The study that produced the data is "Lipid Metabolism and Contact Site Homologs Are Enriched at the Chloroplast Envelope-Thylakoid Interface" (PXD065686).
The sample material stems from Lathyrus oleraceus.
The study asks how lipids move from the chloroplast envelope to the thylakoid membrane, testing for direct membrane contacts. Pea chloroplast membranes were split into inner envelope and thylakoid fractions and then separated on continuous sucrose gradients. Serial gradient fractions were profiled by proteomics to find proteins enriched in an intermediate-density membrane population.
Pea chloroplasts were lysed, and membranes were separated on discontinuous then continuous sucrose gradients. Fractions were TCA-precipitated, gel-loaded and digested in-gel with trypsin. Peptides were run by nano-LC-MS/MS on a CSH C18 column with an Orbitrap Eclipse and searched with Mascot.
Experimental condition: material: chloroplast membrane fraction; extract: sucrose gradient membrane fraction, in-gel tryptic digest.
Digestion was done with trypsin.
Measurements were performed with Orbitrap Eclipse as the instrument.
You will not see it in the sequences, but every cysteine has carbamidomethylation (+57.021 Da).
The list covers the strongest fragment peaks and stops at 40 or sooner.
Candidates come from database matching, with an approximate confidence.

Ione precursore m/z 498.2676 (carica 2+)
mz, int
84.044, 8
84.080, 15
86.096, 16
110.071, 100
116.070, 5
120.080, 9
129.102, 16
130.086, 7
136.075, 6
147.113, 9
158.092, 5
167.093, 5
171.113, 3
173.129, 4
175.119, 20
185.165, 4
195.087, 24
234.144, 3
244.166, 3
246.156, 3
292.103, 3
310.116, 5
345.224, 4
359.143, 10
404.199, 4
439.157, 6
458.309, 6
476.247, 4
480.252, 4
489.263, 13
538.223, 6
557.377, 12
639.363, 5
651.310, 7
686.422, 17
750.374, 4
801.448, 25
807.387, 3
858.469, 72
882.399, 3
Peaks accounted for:
84.044	imm(E-18)
86.096	imm(L/I)
110.071	imm(H)
158.092	y1-17
167.093	a2
171.113	VA internal
175.119	y1
195.087	b2
246.156	y2
292.103	b3-18
310.116	b3
345.224	y3
439.157	b4
458.309	y4
489.263	p-18^2
538.223	b5
557.377	y5
651.310	b6
686.422	y6
750.374	b7
801.448	y7
858.469	y8
What it could be:
* HGDEVLVAR - 99%
Calculated monoisotopic mass: 994.5196 Da | Mass error: +1.1 ppm | Matched intensity: 76% | Bond coverage: 8 of 8 | Taxon: Pisum sativum